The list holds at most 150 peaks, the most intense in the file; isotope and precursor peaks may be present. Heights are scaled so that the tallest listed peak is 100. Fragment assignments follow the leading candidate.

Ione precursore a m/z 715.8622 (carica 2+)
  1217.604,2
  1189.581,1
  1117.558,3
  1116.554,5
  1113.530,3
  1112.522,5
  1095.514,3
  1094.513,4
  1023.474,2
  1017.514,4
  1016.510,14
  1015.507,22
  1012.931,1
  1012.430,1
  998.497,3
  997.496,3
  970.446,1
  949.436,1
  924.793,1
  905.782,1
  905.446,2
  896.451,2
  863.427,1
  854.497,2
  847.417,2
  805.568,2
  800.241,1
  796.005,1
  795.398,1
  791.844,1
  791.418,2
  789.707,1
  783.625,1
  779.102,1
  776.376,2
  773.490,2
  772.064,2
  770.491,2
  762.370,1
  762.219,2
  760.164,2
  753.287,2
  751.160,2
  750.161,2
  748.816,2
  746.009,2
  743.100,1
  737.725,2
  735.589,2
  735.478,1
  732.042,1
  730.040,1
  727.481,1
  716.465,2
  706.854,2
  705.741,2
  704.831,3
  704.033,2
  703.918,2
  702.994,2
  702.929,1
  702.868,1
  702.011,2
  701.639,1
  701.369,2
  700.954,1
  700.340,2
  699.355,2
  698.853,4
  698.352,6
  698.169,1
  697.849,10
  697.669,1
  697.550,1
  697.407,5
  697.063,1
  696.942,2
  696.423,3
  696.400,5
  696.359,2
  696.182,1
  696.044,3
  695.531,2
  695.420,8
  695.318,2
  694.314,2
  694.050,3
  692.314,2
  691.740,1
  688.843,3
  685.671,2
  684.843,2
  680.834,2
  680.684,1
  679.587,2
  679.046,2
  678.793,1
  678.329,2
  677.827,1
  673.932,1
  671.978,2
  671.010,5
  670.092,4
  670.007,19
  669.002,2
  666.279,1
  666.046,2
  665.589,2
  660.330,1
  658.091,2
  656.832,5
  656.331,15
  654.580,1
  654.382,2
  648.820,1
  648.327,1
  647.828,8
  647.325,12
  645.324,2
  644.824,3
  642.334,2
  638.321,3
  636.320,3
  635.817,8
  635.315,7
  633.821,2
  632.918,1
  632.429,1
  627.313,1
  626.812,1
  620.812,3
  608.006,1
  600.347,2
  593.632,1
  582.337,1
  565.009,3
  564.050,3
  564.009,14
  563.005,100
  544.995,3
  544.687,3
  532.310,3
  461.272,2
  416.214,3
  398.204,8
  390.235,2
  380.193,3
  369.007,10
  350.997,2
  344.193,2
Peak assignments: 390.235 (y4) | 398.204 (b5-H2O) | 416.214 (b5) | 461.272 (y5) | 532.310 (y6) | 620.812 (b14 2+) | 635.817 (y14-H2O 2+) | 636.320 (y14-H2O 2+ iso1) | 644.824 (y14 2+) | 645.324 (y14 2+ iso1) | 656.331 (b15 2+) | 656.832 (b15 2+ iso1) | 706.854 (precursor-H2O 2+) | 776.376 (y8) | 847.417 (y9) | 970.446 (b11) | 997.496 (y11-H2O) | 998.497 (y11-H2O iso1) | 1015.507 (y11) | 1016.510 (y11 iso1) | 1017.514 (y11 iso2) | 1023.474 (b12-H2O) | 1094.513 (b13-H2O) | 1095.514 (b13-H2O iso1) | 1112.522 (b13) | 1113.530 (b13 iso1) | 1116.554 (y12) | 1117.558 (y12 iso1) | 1217.604 (y13)
First choice: AAATTPAAEDAAAKAT
Confidence: 0.99
Other candidates: n/a
Mods: none
Formula: C59H99N17O24
Bonds covered: 12 of 15
From protein: Neuromodulin (GAP43, P17677)
Species: Homo sapiens
Precursor neutral mass: 1429.710 Da

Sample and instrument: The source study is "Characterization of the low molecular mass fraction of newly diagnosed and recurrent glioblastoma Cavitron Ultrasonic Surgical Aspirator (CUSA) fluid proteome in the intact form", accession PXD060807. The sample was taken from Homo sapiens. Pilot peptidomic study of the low molecular mass (<10 kDa) fraction of ultrasonic surgical aspirator (CUSA) fluid from newly diagnosed and recurrent glioblastoma. Fluid was pooled by tumor state and collection zone: tumor core, the 5-ALA fluorescent periphery and the non-fluorescent periphery. Each of the six pools was analysed intact by LC-MS in technical triplicate. The sample: material: CUSA fluid from tumor core; clinical group: newly diagnosed glioblastoma; extract: <10 kDa filtrate, intact peptides (FASP); pooling: pooled across patients. The peptides were analyzed without enzymatic digestion. The peptides were measured on LTQ Orbitrap Elite.